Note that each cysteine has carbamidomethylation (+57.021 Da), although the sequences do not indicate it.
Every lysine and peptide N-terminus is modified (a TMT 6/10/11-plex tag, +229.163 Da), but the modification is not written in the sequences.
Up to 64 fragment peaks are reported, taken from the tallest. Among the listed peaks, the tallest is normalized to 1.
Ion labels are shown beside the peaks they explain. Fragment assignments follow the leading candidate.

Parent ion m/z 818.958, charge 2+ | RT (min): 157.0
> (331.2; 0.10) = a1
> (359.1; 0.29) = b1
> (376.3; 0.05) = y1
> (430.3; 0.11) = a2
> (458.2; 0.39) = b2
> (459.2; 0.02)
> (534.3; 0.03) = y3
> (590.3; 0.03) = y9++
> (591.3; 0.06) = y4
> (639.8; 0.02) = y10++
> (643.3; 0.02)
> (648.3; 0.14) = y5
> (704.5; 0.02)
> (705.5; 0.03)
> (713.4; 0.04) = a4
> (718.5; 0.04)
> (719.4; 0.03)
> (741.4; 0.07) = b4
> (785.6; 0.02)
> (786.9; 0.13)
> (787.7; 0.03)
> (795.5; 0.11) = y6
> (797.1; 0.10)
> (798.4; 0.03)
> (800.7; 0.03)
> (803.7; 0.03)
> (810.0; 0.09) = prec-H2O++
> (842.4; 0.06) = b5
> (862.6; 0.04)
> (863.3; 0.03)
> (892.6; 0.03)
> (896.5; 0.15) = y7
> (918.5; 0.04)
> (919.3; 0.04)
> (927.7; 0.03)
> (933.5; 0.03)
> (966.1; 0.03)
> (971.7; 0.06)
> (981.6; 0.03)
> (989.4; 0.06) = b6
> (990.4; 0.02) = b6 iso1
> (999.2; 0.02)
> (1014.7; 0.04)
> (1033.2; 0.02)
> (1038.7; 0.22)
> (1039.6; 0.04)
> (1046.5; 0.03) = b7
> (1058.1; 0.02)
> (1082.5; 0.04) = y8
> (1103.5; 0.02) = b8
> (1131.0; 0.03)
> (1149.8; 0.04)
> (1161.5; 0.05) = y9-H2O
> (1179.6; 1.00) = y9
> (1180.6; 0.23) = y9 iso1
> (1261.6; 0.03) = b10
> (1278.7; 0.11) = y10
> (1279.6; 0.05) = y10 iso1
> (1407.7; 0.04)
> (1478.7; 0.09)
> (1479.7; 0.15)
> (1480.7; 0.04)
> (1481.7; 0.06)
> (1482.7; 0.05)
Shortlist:
1. EVPWTFGGGTK: 99%
Modified residues: only the fixed ones
Formula: C71[13C]8H119N15[15N]2O20
Theoretical neutral mass: 1635.9026 Da
Bonds covered: 9 of 10
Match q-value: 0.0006
Precursor neutral mass: 1635.901 Da
Residues whose order the peaks leave open: G9-T10

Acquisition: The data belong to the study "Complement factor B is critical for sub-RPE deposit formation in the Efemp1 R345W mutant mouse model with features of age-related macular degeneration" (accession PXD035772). Sampled organism(s): Mus musculus. Peptides were produced with trypsin as the protease. Fragmentation by CID; spectra measured on Orbitrap Fusion Lumos. Expect fragment mass errors of up to 0.5 m/z.